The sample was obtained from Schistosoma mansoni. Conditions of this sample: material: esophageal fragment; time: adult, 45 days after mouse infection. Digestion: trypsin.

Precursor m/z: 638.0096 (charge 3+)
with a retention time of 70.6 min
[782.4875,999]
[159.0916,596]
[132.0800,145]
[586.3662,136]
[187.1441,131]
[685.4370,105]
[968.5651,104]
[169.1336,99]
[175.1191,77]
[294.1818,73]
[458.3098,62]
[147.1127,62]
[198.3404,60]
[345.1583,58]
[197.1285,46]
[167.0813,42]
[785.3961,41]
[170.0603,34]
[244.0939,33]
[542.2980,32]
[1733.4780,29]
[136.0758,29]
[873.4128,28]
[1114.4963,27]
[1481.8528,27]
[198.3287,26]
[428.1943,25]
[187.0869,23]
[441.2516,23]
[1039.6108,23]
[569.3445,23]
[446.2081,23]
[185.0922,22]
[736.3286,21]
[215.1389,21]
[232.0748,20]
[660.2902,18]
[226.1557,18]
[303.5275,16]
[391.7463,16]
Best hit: TIC(cam)ALADGAAWPVQGLIR
Conf.: 99%
Elemental formula: C85H138N24O24S | Calculated mass: 1911.0037 Da | Error: +1.7 ppm | Bond coverage: 9 of 17 | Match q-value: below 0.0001 | Protein match: NADH dehydrogenase [ubiquinone] flavoprotein 1, mitochondrial (A0A3Q0KC95) | Species: Schistosoma mansoni | Neutral mass: 1911.007 Da
Marked peaks:
Imm-W: 159.0916
y1: 175.1191
a2: 187.1441
b2-H2O: 197.1285
b2: 215.1389
internal C(cam)A: 232.0748
internal ADG: 244.0939
internal IC(cam)A: 345.1583
y7++: 391.7463
b4-H2O: 428.1943
b4: 446.2081
y4: 458.3098
y5-NH3: 569.3445
y5: 586.3662
y6: 685.4370
y7: 782.4875
b9: 873.4128
y8: 968.5651
y9: 1039.6108